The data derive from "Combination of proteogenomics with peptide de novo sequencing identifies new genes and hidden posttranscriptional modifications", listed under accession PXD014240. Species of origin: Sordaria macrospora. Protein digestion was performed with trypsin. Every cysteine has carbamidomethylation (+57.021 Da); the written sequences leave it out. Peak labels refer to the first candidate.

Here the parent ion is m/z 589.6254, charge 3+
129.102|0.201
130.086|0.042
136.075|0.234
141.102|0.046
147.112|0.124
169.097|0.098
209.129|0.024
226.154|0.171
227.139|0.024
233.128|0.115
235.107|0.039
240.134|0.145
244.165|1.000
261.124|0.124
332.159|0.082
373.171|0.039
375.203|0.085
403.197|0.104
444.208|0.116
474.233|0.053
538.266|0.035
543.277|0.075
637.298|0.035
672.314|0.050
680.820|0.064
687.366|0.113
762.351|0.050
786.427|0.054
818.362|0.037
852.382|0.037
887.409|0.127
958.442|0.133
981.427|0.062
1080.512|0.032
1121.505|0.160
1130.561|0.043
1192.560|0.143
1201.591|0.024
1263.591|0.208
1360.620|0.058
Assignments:
* 147.11 = y1 +K
* 244.17 = y2 +P
* 687.37 = y6
* 786.43 = y7 +V
* 1130.56 = y10 +SQE
* 1201.59 = y11 +A
* 261.12 = b2 +YP
* 332.16 = b3 +A
* 403.20 = b4 +A
* 637.30 = b6 +YA
* 852.38 = b8 +SQ
* 981.43 = b9 +E
* 1080.51 = b10 +V
* 762.35 = b14++
* 129.10 = y1-H2O
* 130.09 = y1-NH3
* 226.15 = y2-H2O
* 227.14 = y2-NH3
* 233.13 = a2
* 375.20 = a4
* 141.10 = internal-PA-CO
* 169.10 = internal-PA
* 235.11 = internal-AY
* 240.13 = internal-PAA
* 373.17 = internal-EKD
* 444.21 = internal-SQEV
* 474.23 = internal-PAAYA
* 136.08 = immonium Y
Proposed sequence: YPAAYASQEVAEKDPK
Posterior probability: 0.98
Also possible: nothing close
Mods: none
Chemical formula: C79H119N19O27
Calculated mass: 1765.8523 Da
Intensity explained: 75%
Backbone bonds with an ion: 10 of 15
Source protein: Membrane-associated proteins in eicosanoid and glutathione metabolism (SMACR_04010, A0A8S8ZQD2)
Observed mass: 1765.854 Da
Order not shown by the fragments: Y1-P2, S7-Q8, A11-D14